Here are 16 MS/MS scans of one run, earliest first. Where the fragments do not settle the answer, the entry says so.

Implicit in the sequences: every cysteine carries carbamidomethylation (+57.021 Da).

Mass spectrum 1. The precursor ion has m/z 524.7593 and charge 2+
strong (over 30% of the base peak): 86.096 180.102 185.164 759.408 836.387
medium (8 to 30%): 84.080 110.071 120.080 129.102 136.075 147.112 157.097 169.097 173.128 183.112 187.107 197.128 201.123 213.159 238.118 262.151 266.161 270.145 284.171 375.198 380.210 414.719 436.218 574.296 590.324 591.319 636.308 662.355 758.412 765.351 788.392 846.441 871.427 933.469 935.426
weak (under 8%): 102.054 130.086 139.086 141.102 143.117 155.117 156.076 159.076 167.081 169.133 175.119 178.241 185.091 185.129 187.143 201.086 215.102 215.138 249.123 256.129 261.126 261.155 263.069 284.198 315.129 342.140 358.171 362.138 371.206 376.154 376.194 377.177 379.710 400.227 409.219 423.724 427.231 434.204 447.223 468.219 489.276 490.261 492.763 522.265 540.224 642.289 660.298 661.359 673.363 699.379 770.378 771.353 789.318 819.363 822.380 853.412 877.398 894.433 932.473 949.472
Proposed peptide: IM(+15.99)DVFE(+14.02)HK - 75%
Neutral mass: 1047.504 Da
Ion assignments:
m/z 84.080: immonium K-NH3
m/z 86.096: immonium L/I
m/z 110.071: immonium H
m/z 120.080: immonium F
m/z 129.102: y1-H2O
m/z 130.086: y1-NH3
m/z 147.112: y1
m/z 197.128: b2-CH4SO
m/z 261.126: b2
m/z 266.161: y2-H2O
m/z 284.171: y2
m/z 362.138: M(+15.99)DV internal
m/z 376.154: b3
m/z 409.219: y3-H2O
m/z 427.231: y3
m/z 436.218: y7-CH4SO(2+)
m/z 468.219: y7(2+)
m/z 492.763: parent-CH4SO(2+)
m/z 574.296: y4
m/z 673.363: y5
m/z 765.351: b6
m/z 770.378: y6-H2O
m/z 788.392: y6
m/z 871.427: y7-CH4SO
m/z 935.426: y7

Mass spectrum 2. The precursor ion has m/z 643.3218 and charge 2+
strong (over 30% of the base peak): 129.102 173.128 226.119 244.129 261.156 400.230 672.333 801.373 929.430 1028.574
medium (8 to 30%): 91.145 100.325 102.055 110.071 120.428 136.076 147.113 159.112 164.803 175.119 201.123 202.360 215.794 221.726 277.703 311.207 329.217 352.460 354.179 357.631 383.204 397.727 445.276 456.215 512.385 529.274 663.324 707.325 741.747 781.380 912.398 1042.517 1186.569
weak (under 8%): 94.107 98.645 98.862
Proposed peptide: VGSIQEE(+14.02)EPQR - 85%
Mods: methylation on E7 | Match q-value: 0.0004 | Neutral mass: 1284.629 Da
Ion assignments:
m/z 102.055: immonium E
m/z 129.102: a2
m/z 173.128: SI-CO internal
m/z 175.119: y1
m/z 201.123: SI internal
m/z 226.119: b3-H2O
m/z 244.129: b3
m/z 383.204: y3-NH3
m/z 400.230: y3
m/z 456.215: y7-H2O(2+)
m/z 529.274: y4
m/z 672.333: y5
m/z 801.373: y6
m/z 912.398: y7-NH3
m/z 929.430: y7
m/z 1042.517: y8
m/z 1186.569: y10

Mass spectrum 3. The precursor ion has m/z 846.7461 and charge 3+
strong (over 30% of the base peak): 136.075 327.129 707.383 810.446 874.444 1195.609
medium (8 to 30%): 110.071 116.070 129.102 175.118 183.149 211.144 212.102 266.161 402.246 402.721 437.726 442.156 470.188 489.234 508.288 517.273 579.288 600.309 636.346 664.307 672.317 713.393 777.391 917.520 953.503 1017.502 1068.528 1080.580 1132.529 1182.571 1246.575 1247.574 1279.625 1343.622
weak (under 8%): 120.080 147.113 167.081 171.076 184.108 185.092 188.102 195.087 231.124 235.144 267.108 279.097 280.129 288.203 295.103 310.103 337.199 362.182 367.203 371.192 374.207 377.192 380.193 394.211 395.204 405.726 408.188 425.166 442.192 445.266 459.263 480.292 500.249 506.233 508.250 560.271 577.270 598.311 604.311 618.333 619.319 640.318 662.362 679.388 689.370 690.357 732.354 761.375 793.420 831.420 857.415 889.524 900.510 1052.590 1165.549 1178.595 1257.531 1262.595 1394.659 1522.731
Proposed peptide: KHEIQAPIYDPNDE(+14.02)PLM(+15.99)DNIR - 90%
Mods: methylation on E14 and oxidation on M17 | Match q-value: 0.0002 | Neutral mass: 2537.216 Da
Ion assignments:
m/z 110.071: immonium H
m/z 136.075: immonium Y
m/z 175.118: y1
m/z 183.149: PI-CO internal
m/z 184.108: PN-CO internal
m/z 211.144: PI internal
m/z 212.102: PN internal
m/z 266.161: b2
m/z 267.108: HE internal
m/z 279.097: YD internal
m/z 288.203: y2
m/z 327.129: DPN internal
m/z 371.192: EIQ internal
m/z 374.207: PIY internal
m/z 377.192: b3-H2O
m/z 380.193: y6-H2O(2+)
m/z 394.211: b7-NH3(2+)
m/z 395.204: b3
m/z 402.246: y3
m/z 402.721: b7(2+)
m/z 405.726: y7-CH4SO(2+)
m/z 437.726: y7(2+)
m/z 442.156: DPND internal
m/z 459.263: b8(2+)
m/z 470.188: PNDE(+14.02) internal
m/z 480.292: a4
m/z 489.234: PIYD internal
m/z 500.249: y4-NH3
m/z 508.250: HEIQ internal
m/z 508.288: b4
m/z 517.273: y4
m/z 598.311: b10(2+)
m/z 600.309: y5-CH4SO
m/z 618.333: b5-H2O
m/z 619.319: b5-NH3
m/z 636.346: b5
m/z 640.318: y11-CH4SO(2+)
m/z 664.307: y5
m/z 672.317: y11(2+)
m/z 679.388: a6
m/z 689.370: b6-H2O
m/z 690.357: b6-NH3
m/z 707.383: b6
m/z 713.393: y6-CH4SO
m/z 761.375: b13(2+)
m/z 777.391: y6
m/z 810.446: y7-CH4SO
m/z 857.415: y7-NH3
m/z 874.444: y7
m/z 889.524: a8
m/z 917.520: b8
m/z 953.503: y8-CH4SO
m/z 1017.502: y8
m/z 1052.590: a9
m/z 1068.528: y9-CH4SO
m/z 1080.580: b9
m/z 1132.529: y9
m/z 1182.571: b20(2+)
m/z 1195.609: b10
m/z 1246.575: y10
m/z 1247.574: y10 M+1
m/z 1279.625: y11-CH4SO
m/z 1343.622: y11
m/z 1394.659: y12-CH4SO

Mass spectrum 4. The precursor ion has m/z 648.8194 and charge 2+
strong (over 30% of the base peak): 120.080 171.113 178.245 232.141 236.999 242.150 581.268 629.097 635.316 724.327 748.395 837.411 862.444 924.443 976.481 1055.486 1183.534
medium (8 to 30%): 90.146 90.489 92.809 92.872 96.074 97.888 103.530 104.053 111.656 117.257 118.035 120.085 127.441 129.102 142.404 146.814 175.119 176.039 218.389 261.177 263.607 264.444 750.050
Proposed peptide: IGAMSLE(+14.02)AYDGR - 90%
Mods: methylation on E7 | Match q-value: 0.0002 | Neutral mass: 1295.624 Da
Ion assignments:
m/z 104.053: immonium M
m/z 171.113: b2
m/z 175.119: y1
m/z 232.141: y2
m/z 242.150: b3
m/z 581.268: y5
m/z 724.327: y6
m/z 837.411: y7
m/z 924.443: y8
m/z 1055.486: y9
m/z 1183.534: y11

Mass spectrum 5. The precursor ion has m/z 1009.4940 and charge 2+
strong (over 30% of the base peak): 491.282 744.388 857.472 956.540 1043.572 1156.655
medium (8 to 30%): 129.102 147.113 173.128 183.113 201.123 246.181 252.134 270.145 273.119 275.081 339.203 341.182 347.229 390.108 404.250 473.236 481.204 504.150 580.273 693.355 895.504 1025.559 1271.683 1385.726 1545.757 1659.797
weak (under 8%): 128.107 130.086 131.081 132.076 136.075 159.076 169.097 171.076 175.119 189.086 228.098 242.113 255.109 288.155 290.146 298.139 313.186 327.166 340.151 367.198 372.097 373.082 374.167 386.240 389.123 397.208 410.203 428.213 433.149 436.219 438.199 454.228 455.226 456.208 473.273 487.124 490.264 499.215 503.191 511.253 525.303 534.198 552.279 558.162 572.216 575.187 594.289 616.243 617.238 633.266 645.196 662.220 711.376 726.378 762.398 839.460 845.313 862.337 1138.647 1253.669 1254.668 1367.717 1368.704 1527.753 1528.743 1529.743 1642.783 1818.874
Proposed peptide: VTSANCNDLSVID(-18.01)GVSGTVK - 85%
Mods: dehydration on D13 | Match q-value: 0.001 | Neutral mass: 2016.973 Da
Ion assignments:
m/z 129.102: y1-H2O
m/z 130.086: y1-NH3
m/z 131.081: SA-CO internal
m/z 147.113: y1
m/z 159.076: SA internal
m/z 171.076: TS-H2O internal
m/z 173.128: a2
m/z 183.113: b2-H2O
m/z 189.086: TS internal
m/z 201.123: b2
m/z 246.181: y2
m/z 255.109: SAN-H2O internal
m/z 270.145: b3-H2O
m/z 273.119: SAN internal
m/z 275.081: NC internal
m/z 288.155: b3
m/z 341.182: b4-H2O
m/z 347.229: y3
m/z 367.198: VID(-18.01)G internal
m/z 374.167: TSAN internal
m/z 386.240: y4-H2O
m/z 389.123: NCN internal
m/z 390.108: CND internal
m/z 397.208: SVID(-18.01) internal
m/z 404.250: y4
m/z 433.149: SANC internal
m/z 455.226: b5-H2O
m/z 456.208: b5-NH3
m/z 473.236: b5
m/z 473.273: y5-H2O
m/z 491.282: y5
m/z 503.191: CNDL internal
m/z 504.150: NCND internal
m/z 616.243: b6-NH3
m/z 633.266: b6
m/z 726.378: y8-H2O
m/z 744.388: y8
m/z 839.460: y9-H2O
m/z 845.313: b8-NH3
m/z 857.472: y9
m/z 862.337: b8
m/z 956.540: y10
m/z 1025.559: y11-H2O
m/z 1043.572: y11
m/z 1138.647: y12-H2O
m/z 1156.655: y12
m/z 1253.669: y13-H2O
m/z 1254.668: y13-H2O M+1
m/z 1271.683: y13
m/z 1367.717: y14-H2O
m/z 1368.704: y14-NH3
m/z 1385.726: y14
m/z 1527.753: y15-H2O
m/z 1528.743: y15-NH3
m/z 1529.743: y15-NH3 M+1
m/z 1545.757: y15
m/z 1642.783: y16-NH3
m/z 1659.797: y16

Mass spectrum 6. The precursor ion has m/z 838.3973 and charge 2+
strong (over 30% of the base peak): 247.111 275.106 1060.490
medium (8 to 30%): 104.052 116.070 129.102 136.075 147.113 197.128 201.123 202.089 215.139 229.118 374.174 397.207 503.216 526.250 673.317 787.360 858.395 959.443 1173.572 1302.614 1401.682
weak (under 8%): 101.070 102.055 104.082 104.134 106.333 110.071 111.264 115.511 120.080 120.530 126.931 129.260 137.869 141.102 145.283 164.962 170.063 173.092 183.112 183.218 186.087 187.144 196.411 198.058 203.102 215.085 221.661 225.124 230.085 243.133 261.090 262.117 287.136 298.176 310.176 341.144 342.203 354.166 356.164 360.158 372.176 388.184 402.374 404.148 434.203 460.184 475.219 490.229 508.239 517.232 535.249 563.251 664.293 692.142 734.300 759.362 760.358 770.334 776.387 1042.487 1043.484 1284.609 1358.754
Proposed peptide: ME(+14.02)VEITTANFESYK - 90%
Mods: methylation on E2 | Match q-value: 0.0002 | Neutral mass: 1674.780 Da
Ion assignments:
m/z 102.055: immonium E
m/z 104.052: immonium M
m/z 120.080: immonium F
m/z 129.102: y1-H2O
m/z 136.075: immonium Y
m/z 147.113: y1
m/z 173.092: TA internal
m/z 186.087: AN internal
m/z 187.144: IT-CO internal
m/z 197.128: IT-H2O internal
m/z 201.123: VE-CO internal
m/z 203.102: TT internal
m/z 215.139: IT internal
m/z 225.124: E(+14.02)V-H2O internal
m/z 229.118: VE internal
m/z 243.133: E(+14.02)V internal
m/z 247.111: a2
m/z 262.117: NF internal
m/z 275.106: b2
m/z 287.136: TAN internal
m/z 310.176: y2
m/z 342.203: VEI internal
m/z 354.166: E(+14.02)VE-H2O internal
m/z 356.164: b3-H2O
m/z 372.176: E(+14.02)VE internal
m/z 374.174: b3
m/z 388.184: TTAN internal
m/z 397.207: y3
m/z 434.203: TANF internal
m/z 475.219: a4
m/z 503.216: b4
m/z 508.239: y4-H2O
m/z 526.250: y4
m/z 673.317: y5
m/z 770.334: y6-NH3
m/z 787.360: y6
m/z 858.395: y7
m/z 959.443: y8
m/z 1042.487: y9-H2O
m/z 1043.484: y9-H2O M+1
m/z 1060.490: y9
m/z 1173.572: y10
m/z 1284.609: y11-H2O
m/z 1302.614: y11
m/z 1401.682: y12

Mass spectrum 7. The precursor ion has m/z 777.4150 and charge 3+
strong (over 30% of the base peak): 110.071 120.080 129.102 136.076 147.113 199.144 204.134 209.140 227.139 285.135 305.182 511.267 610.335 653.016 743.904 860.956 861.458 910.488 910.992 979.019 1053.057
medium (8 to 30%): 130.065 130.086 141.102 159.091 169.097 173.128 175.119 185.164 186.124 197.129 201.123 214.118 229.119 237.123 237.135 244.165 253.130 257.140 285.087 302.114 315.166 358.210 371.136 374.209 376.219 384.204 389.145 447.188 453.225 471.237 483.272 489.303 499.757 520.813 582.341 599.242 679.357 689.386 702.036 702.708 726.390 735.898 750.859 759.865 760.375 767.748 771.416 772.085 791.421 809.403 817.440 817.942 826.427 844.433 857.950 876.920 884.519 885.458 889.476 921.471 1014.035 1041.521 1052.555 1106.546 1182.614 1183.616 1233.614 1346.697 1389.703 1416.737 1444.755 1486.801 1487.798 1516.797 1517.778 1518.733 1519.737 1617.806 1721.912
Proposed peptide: (+26.02)-SLFHVSFPYADRPVAQIATGK - 85%
Mods: an acetaldehyde adduct on the N-terminus | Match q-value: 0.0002 | Neutral mass: 2329.223 Da
Ion assignments:
m/z 110.071: immonium H
m/z 120.080: immonium F
m/z 129.102: y1-H2O
m/z 130.086: y1-NH3
m/z 136.076: immonium Y
m/z 147.113: y1
m/z 186.124: y2-H2O
m/z 197.129: PV internal
m/z 199.144: a2
m/z 204.134: y2
m/z 209.140: HV-CO internal
m/z 227.139: b2
m/z 237.135: HV internal
m/z 257.140: FH-CO internal
m/z 285.135: FH internal
m/z 305.182: y3
m/z 358.210: y4-H2O
m/z 374.209: b3
m/z 376.219: y4
m/z 384.204: FHV internal
m/z 447.188: PYAD internal
m/z 471.237: FHVS internal
m/z 483.272: a4
m/z 489.303: y5
m/z 511.267: b4
m/z 520.813: y10(2+)
m/z 582.341: a5
m/z 610.335: b5
m/z 653.016: y18(3+)
m/z 679.357: b6-H2O
m/z 702.036: y19(3+)
m/z 743.904: y14(2+)
m/z 771.416: parent-H2O(3+)
m/z 817.440: y15(2+)
m/z 817.942: y15(2+) M+1
m/z 826.427: b7-H2O
m/z 844.433: b7
m/z 860.956: y16(2+)
m/z 861.458: y16(2+) M+1
m/z 884.519: y9
m/z 910.488: y17(2+)
m/z 910.992: y17(2+) M+1
m/z 921.471: b16(2+)
m/z 979.019: y18(2+)
m/z 1052.555: y19(2+)
m/z 1053.057: y19(2+) M+1
m/z 1486.801: y14
m/z 1487.798: y14 M+1

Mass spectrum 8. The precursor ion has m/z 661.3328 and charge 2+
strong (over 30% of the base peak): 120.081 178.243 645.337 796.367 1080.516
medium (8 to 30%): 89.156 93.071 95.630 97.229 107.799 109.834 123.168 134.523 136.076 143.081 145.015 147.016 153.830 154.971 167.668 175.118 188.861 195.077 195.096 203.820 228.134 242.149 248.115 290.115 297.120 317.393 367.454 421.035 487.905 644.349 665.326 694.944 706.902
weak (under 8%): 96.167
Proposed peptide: AAVGNIME(+14.02)AFER - 20% / AAVGNIMEAFE(+14.02)R - 20%
Same sequence; the site is what is uncertain.
Neutral mass: 1320.651 Da
Ion assignments, taking the likeliest candidate:
m/z 120.081: immonium F
m/z 143.081: b2
m/z 175.118: y1
m/z 228.134: AVG internal
m/z 242.149: b3
m/z 665.326: y5
m/z 796.367: y6
m/z 1080.516: y9

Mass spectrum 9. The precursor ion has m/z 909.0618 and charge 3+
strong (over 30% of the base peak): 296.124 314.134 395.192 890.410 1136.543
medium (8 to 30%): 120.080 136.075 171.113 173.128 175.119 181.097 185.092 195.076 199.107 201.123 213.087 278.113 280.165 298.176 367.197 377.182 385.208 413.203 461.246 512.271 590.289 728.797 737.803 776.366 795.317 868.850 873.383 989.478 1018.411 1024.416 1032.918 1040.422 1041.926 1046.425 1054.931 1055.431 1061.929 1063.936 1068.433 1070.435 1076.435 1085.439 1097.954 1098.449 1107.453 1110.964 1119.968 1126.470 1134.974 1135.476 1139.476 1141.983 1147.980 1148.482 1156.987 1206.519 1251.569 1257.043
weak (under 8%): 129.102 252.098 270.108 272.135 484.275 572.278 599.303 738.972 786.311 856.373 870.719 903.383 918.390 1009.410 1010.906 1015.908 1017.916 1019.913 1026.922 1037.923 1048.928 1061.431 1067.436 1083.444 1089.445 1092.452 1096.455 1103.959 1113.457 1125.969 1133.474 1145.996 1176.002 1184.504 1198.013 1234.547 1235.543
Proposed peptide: DPTVVSPGSSYSSATDFVNWEATNR with a calcium ion in place of two protons (+37.947 Da); the site is not settled - 90%
Neutral mass: 2724.164 Da
Ion assignments:
m/z 120.080: immonium F
m/z 136.075: immonium Y
m/z 171.113: PT-CO internal
m/z 173.128: TV-CO internal
m/z 175.119: y1
m/z 181.097: PT-H2O internal
m/z 185.092: a2
m/z 195.076: b2-H2O
m/z 199.107: PT internal
m/z 201.123: TV internal
m/z 213.087: b2
m/z 272.135: y2-NH3
m/z 280.165: PTV-H2O internal
m/z 296.124: b3-H2O
m/z 298.176: PTV internal
m/z 314.134: b3
m/z 385.208: a4
m/z 395.192: b4-H2O
m/z 413.203: b4
m/z 461.246: y4
m/z 484.275: a5
m/z 512.271: b5
m/z 572.278: y5-H2O
m/z 590.289: y5
m/z 599.303: b6
m/z 776.366: y6
m/z 870.719: y24(3+)
m/z 873.383: y7-NH3
m/z 890.410: y7
m/z 903.383: parent-NH3(3+)
m/z 989.478: y8
m/z 1054.931: y19-H2O(2+)
m/z 1055.431: y19-NH3(2+)
m/z 1063.936: y19(2+)
m/z 1098.449: y20-H2O(2+)
m/z 1107.453: y20(2+)
m/z 1136.543: y9
m/z 1147.980: y21-H2O(2+)
m/z 1148.482: y21-NH3(2+)
m/z 1156.987: y21(2+)
m/z 1198.013: y22-NH3(2+)
m/z 1206.519: y22(2+)
m/z 1257.043: y23(2+)

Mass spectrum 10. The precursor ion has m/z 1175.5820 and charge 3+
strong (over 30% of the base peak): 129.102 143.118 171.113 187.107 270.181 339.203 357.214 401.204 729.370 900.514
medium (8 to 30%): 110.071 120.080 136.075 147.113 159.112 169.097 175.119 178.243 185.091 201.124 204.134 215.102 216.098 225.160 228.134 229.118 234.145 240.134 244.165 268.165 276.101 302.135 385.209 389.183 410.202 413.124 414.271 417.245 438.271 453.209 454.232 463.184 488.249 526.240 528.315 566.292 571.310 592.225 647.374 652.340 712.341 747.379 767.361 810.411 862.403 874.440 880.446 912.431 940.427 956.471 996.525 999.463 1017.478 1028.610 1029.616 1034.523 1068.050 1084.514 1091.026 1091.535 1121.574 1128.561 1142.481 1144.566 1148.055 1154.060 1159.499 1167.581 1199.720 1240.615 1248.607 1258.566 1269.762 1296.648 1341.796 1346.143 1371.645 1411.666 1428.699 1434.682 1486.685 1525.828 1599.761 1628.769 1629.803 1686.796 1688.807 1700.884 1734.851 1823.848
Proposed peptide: AVVSVDVTM(+15.99)QALNPFIHSIDIVCHDW(+15.99)QNVGK - 75%
Neutral mass: 3523.724 Da
Ion assignments:
m/z 110.071: immonium H
m/z 120.080: immonium F
m/z 129.102: y1-H2O
m/z 143.118: a2
m/z 147.113: y1
m/z 171.113: b2
m/z 187.107: y2-NH3
m/z 204.134: y2
m/z 270.181: b3
m/z 302.135: SVD internal
m/z 339.203: b4-H2O
m/z 357.214: b4
m/z 401.204: VSVD internal
m/z 413.124: CHD internal
m/z 417.245: y4
m/z 438.271: b5-H2O
m/z 453.209: HSID internal
m/z 463.184: DVTM(+15.99) internal
m/z 571.310: b6
m/z 747.379: y6
m/z 862.403: y7
m/z 912.431: y15(2+)
m/z 999.463: y8
m/z 1091.026: y18(2+)
m/z 1091.535: y18(2+) M+1
m/z 1142.481: y9-NH3
m/z 1148.055: y19(2+)
m/z 1159.499: y9
m/z 1258.566: y10
m/z 1371.645: y11
m/z 1486.685: y12
m/z 1599.761: y13
m/z 1686.796: y14
m/z 1823.848: y15

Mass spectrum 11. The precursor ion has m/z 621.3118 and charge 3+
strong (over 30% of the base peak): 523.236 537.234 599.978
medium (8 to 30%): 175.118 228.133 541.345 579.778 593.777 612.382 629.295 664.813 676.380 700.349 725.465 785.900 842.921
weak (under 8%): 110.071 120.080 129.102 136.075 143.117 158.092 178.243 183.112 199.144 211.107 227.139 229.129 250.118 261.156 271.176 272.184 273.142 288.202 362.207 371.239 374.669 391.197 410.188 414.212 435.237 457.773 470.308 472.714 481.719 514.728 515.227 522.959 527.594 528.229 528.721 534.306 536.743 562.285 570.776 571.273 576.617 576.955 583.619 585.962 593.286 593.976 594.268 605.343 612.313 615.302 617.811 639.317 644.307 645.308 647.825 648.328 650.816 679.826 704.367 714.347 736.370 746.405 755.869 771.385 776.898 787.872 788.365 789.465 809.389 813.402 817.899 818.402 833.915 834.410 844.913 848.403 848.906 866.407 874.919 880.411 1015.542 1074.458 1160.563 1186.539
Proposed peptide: INYLAYAPEIAAVM(+15.99)LR with a calcium ion in place of two protons (+37.947 Da) (unlocalised) - 90%
Neutral mass: 1860.914 Da
Ion assignments:
m/z 136.075: immonium Y
m/z 158.092: y1-NH3
m/z 175.118: y1
m/z 211.107: b2-NH3
m/z 228.133: b2
m/z 271.176: y2-NH3
m/z 288.202: y2
m/z 371.239: y3-CH4SO
m/z 391.197: b3
m/z 435.237: y3
m/z 470.308: y4-CH4SO
m/z 534.306: y4
m/z 541.345: y5-CH4SO
m/z 583.619: y15(3+)
m/z 599.978: parent-CH4SO(3+)
m/z 605.343: y5
m/z 612.382: y6-CH4SO
m/z 615.302: parent-H2O(3+)
m/z 644.307: y11(2+)
m/z 647.825: y12-CH4SO(2+)
m/z 648.328: y12-CH4SO(2+) M+1
m/z 676.380: y6
m/z 679.826: y12(2+)
m/z 704.367: y13-CH4SO(2+)
m/z 725.465: y7-CH4SO
m/z 736.370: y13(2+)
m/z 785.900: y14-CH4SO(2+)
m/z 789.465: y7
m/z 809.389: y14-NH3(2+)
m/z 817.899: y14(2+)
m/z 818.402: y14(2+) M+1
m/z 842.921: y15-CH4SO(2+)
m/z 866.407: y15-NH3(2+)
m/z 874.919: y15(2+)
m/z 1186.539: b10

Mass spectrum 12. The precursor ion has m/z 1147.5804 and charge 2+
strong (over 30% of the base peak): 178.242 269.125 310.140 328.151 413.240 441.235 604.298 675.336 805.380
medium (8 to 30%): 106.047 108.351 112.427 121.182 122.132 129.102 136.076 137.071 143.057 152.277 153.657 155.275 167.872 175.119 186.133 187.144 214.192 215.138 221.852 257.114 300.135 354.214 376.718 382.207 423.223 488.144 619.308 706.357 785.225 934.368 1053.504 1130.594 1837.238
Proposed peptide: (+26.02)-ETAIYAVGTSLVIEDCTINAK - 40%
Neutral mass: 2293.146 Da
Ion assignments:
m/z 129.102: y1-H2O
m/z 136.076: immonium Y
m/z 257.114: b2
m/z 310.140: b3-H2O
m/z 328.151: b3
m/z 413.240: a4
m/z 423.223: b4-H2O
m/z 441.235: b4
m/z 604.298: b5
m/z 675.336: b6
m/z 706.357: y6

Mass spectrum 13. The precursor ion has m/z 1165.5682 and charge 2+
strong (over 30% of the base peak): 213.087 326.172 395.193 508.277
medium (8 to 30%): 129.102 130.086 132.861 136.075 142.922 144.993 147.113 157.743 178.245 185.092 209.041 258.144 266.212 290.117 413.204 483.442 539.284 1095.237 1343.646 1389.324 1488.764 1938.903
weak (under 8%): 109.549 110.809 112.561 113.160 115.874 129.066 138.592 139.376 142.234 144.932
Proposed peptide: (+26.02)-DALSIFDQAASFSQGNITYQK - 40%
Neutral mass: 2329.122 Da
Ion assignments:
m/z 129.102: y1-H2O
m/z 130.086: y1-NH3
m/z 136.075: immonium Y
m/z 147.113: y1
m/z 185.092: a2
m/z 213.087: b2
m/z 258.144: y2-NH3
m/z 326.172: b3
m/z 395.193: b4-H2O
m/z 413.204: b4
m/z 508.277: b5-H2O
m/z 539.284: y4

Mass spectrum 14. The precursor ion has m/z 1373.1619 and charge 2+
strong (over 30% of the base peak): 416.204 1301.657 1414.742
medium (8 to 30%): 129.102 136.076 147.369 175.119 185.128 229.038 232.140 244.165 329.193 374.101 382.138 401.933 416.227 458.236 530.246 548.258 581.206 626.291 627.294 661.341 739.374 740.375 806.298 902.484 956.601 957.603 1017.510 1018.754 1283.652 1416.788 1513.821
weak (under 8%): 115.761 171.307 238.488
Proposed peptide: M(+15.99)ANDLNDGGTNLVLGNLDQLINW(+15.99)GR - 40%
Neutral mass: 2744.309 Da
Ion assignments:
m/z 175.119: y1
m/z 232.140: y2
m/z 416.204: y3-H2O
m/z 530.246: y4-H2O
m/z 548.258: y4
m/z 661.341: y5
m/z 902.484: y7
m/z 1017.510: y8
m/z 1283.652: y11-H2O
m/z 1301.657: y11
m/z 1414.742: y12
m/z 1513.821: y13

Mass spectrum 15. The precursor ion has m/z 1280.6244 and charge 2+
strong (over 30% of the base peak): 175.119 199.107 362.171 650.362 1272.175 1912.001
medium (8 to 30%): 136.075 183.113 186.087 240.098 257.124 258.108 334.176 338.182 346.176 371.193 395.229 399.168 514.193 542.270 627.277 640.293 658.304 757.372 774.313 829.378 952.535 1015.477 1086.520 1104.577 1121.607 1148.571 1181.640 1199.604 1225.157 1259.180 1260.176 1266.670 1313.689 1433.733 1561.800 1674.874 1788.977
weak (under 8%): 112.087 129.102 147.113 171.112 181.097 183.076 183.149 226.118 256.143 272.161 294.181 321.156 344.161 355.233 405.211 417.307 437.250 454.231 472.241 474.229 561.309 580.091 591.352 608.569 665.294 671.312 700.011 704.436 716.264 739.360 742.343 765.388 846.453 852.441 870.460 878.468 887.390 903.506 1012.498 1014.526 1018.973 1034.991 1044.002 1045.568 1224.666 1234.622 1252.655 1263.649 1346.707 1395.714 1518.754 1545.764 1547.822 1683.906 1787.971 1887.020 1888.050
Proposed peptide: (+42.01)-VGYLPWDDIM(+15.99)LLASVSAEHNGSK - 65% / (+42.01)-VGYLPW(+15.99)DDIMLLASVSAEHNGSK - 15%
Same sequence; the site is what is uncertain.
Neutral mass: 2559.234 Da
Ion assignments, taking the likeliest candidate:
m/z 129.102: y1-H2O
m/z 136.075: immonium Y
m/z 147.113: y1
m/z 171.112: a2
m/z 181.097: b2-H2O
m/z 199.107: b2
m/z 334.176: a3
m/z 344.161: b3-H2O
m/z 362.171: b3
m/z 405.211: y4
m/z 542.270: y5
m/z 671.312: y6
m/z 742.343: y7
m/z 829.378: y8
m/z 1015.477: y10
m/z 1034.991: y19-NH3(2+)
m/z 1086.520: y11
m/z 1199.604: y12
m/z 1395.714: y14-CH4SO
m/z 1545.764: b13

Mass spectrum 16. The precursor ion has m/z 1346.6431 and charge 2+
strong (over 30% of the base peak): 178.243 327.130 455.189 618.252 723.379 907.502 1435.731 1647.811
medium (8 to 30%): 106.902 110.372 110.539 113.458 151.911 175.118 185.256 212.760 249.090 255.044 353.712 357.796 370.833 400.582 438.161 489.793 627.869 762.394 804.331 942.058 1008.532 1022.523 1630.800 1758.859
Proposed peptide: (+26.02)-DGQQYWLQPDNWLDAIYSNALR - 20% / (+26.02)-DGQQYWLQPDNWIDAIYSNALR - 20%
I/L variants: identical fragment masses.
Neutral mass: 2691.272 Da
Ion assignments, taking the likeliest candidate:
m/z 175.118: y1
m/z 327.130: b3
m/z 438.161: b4-NH3
m/z 455.189: b4
m/z 618.252: b5
m/z 723.379: y6
m/z 804.331: b6
m/z 907.502: y8
m/z 1022.523: y9
m/z 1435.731: y12
m/z 1630.800: y14-NH3
m/z 1647.811: y14
m/z 1758.859: y15-NH3

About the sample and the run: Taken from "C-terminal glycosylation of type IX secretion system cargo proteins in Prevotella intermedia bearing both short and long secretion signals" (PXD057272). This one is from Prevotella intermedia ATCC 25611 = DSM 20706. Experimental condition: strain: ATCC 25611; medium: brain-heart infusion and tryptic soy broth with hemin, vitamin K and cysteine; time: 24 h growth. Protease used: trypsin. Run on Orbitrap Fusion Lumos.